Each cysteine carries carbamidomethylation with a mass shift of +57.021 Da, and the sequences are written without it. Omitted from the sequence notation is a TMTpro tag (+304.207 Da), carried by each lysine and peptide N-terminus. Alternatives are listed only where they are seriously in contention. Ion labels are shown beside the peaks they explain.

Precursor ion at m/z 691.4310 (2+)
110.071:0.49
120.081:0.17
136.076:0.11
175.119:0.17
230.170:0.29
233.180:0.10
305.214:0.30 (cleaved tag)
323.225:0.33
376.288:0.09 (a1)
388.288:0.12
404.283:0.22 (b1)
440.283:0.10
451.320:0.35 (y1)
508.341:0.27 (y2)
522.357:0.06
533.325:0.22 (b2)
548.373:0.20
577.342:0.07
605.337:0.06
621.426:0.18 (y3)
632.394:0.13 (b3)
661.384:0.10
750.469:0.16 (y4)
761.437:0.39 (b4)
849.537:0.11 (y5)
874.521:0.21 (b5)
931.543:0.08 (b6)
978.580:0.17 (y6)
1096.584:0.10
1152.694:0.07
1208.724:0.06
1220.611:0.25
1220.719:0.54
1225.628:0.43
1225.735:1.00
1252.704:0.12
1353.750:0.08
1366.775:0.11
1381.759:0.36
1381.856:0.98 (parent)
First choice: VEVEIGK
Conf.: confident, 98%
Modified residues: only the fixed ones; Elemental formula: C50[13C]14H110N10[15N]4O18; Precursor mass error: +0.1 ppm; Share of listed intensity explained: 41%; Bond coverage: 6 of 6; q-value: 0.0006; Order not shown by the fragments: none

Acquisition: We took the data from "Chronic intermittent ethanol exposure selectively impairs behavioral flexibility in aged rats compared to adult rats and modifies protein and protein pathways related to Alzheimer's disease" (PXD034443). The sample was prepared from Rattus norvegicus. Sample details: material: hippocampus; time: young adult (8 weeks old at start); tmt mix: ethanol gavage and water gavage rats; fraction: 24. Digested with trypsin. Spectrometer: Q Exactive HF.